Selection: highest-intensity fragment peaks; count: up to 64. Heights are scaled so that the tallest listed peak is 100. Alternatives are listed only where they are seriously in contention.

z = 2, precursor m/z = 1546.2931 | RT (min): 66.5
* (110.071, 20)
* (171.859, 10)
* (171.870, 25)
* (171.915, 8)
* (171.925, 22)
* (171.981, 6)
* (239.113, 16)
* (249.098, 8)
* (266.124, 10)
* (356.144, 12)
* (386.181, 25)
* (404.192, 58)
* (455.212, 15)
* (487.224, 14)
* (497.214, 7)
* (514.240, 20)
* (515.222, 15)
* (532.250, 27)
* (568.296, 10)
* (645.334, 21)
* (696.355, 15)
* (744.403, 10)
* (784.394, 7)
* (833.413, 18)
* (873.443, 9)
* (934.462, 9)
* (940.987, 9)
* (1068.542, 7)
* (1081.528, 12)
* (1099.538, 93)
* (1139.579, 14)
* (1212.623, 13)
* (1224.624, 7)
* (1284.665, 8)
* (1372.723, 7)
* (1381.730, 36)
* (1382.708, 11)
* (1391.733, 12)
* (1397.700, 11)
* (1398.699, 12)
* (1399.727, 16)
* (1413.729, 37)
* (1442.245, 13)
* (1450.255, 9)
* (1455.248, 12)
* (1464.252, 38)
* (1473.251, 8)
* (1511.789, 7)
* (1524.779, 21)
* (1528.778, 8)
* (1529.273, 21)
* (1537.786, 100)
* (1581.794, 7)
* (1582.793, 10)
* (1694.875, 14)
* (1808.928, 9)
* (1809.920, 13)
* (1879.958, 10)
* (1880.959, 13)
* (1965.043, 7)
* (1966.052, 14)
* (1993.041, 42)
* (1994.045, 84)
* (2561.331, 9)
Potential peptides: {"TNDRPSIGNLAGANSLLNALPEEVIQHTF": "99%"}
Modifications: none | Error: -0.6 ppm | Bond coverage: 14 of 28 | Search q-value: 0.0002 | Taxon: Glycine max | Peptide ends: one end was not made by the enzyme
Ions assigned:
404.192  y3
532.250  y4
645.334  y5
744.403  y6
873.443  y7
1099.538  y9
1212.623  y10
1397.700  y12
487.224  b4
784.394  b7
1068.542  b10
1139.579  b11
1581.794  b16
1694.875  b17
1808.928  b18
1879.958  b19
1993.041  b20
386.181  y3-H2O
514.240  y4-H2O
515.222  y4-NH3
1081.528  y9-H2O
1372.723  y26-NH3^2
1455.248  b28-NH3^2
1965.043  a20
1537.786  p-NH3^2
239.113  internal HT
266.124  internal QH
356.144  internal PEE
455.212  internal PEEV
568.296  internal PEEVI
696.355  internal PEEVIQ
110.071  Imm-H
1398.699  y12 13C
1582.793  b16 13C
1809.920  b18 13C
1880.959  b19 13C
1966.052  a20 13C
1994.045  b20 13C

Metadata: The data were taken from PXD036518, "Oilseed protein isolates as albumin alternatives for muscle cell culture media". Sample conditions: organism: Glycine max; material: soybean protein isolate; extract: alkaline extraction, acid precipitation, soluble at pH 7.2, ultrafiltration 3 kDa. Digestion of the proteins employed trypsin. Acquisition details: instrument Orbitrap Exploris 480, fragmentation HCD.